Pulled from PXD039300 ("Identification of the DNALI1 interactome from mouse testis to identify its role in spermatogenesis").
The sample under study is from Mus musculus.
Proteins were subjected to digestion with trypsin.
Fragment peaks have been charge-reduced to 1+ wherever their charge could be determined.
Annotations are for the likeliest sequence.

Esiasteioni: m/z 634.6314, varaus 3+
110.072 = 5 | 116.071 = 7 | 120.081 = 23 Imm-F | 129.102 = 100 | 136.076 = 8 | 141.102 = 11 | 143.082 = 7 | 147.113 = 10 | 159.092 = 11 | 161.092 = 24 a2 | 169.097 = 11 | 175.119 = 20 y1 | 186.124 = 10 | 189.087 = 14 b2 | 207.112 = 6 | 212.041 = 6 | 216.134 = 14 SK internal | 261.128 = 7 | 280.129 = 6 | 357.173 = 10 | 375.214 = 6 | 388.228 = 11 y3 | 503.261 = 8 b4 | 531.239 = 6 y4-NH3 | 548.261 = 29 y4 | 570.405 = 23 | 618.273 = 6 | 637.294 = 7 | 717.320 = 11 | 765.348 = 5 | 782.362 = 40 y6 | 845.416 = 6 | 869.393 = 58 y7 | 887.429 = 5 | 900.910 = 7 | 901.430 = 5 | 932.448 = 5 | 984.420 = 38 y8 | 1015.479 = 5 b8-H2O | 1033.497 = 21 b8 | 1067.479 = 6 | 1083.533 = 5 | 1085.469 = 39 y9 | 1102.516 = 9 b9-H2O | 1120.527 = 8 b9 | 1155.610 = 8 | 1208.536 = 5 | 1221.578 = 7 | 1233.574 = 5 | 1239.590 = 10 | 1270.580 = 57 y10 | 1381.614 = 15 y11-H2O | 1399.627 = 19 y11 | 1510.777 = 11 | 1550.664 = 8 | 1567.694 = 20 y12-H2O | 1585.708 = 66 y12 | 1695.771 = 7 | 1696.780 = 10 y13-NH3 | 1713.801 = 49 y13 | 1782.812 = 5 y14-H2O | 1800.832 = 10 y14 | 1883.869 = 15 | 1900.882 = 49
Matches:
  TSKWEK(+57.02)TDSFSC(+57.02)NVR	85%
  TSKWE(+57.02)KTDSFSC(+57.02)NVR	5%
Formula: C80H124N24O28S
Monoisotopic mass: 1900.8738 Da
Precursor mass error: -0.7 ppm
Observed mass: 1900.872 Da
Residues the ladder does not order: F10-S11, N13-V14